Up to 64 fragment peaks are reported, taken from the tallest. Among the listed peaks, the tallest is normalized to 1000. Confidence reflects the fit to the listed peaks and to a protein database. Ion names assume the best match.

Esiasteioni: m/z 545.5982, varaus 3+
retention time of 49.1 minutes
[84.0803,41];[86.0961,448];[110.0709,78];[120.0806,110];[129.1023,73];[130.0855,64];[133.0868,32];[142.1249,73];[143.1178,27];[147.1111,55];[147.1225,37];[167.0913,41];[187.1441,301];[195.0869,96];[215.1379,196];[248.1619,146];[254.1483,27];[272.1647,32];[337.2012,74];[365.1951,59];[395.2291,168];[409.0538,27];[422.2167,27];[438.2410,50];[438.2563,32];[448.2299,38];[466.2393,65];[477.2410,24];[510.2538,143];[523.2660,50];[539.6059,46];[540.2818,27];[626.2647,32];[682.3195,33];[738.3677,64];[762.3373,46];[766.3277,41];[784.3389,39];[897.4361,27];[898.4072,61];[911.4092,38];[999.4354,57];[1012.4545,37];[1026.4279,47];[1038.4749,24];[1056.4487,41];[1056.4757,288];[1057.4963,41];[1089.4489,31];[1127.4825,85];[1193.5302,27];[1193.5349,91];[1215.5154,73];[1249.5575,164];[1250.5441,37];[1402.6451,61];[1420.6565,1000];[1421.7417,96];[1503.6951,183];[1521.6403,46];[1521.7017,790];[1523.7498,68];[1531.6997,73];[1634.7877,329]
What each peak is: {"y(1) +K": 147.11, "y(2) +T": 248.16, "y(3) +F": 395.23, "y(4) +D": 510.25, "y(6) +ID": 738.37, "y(7) +C(cam)": 898.41, "y(8) +T": 999.44, "y(9) +G": 1056.48, "y(10) +H": 1193.53, "y(11) +G": 1250.54, "y(12)²⁺ +L": 682.32, "y(13) +G": 1420.66, "y(14) +T": 1521.70, "b(2) +IT": 215.14, "b(3) +G": 272.16, "b(9)": 897.44, "y(1)-H2O": 129.10, "y(1)-NH3": 130.09, "y(9)-H2O": 1038.47, "y(13)-H2O": 1402.65, "y(14)-H2O": 1503.70, "b(3)-H2O": 254.15, "a(2)": 187.14, "p-H2O³⁺": 539.61, "p": 1634.79, "int(GH-CO)": 167.09, "int(GH)": 195.09, "int(GLGH)": 365.20, "K-NH3 immonium": 84.08, "L/I immonium": 86.10, "H immonium": 110.07, "F immonium": 120.08}
Top hit: ITGLGHGTC(cam)IDDFTK
Conf.: very high, 99%
Modified residues: carbamidomethylation on C9
Calculated monoisotopic mass: 1633.7770 Da
Bond coverage: 13 of 14

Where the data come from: The origin of the sample is Schistosoma haematobium. Recorded for this sample: run type: fraction series; strain: Egyptian strain; extract: OFFGEL fraction, trypsin digest; fraction: 9. Enzyme used for proteolysis: trypsin. Data were collected on TripleTOF 5600.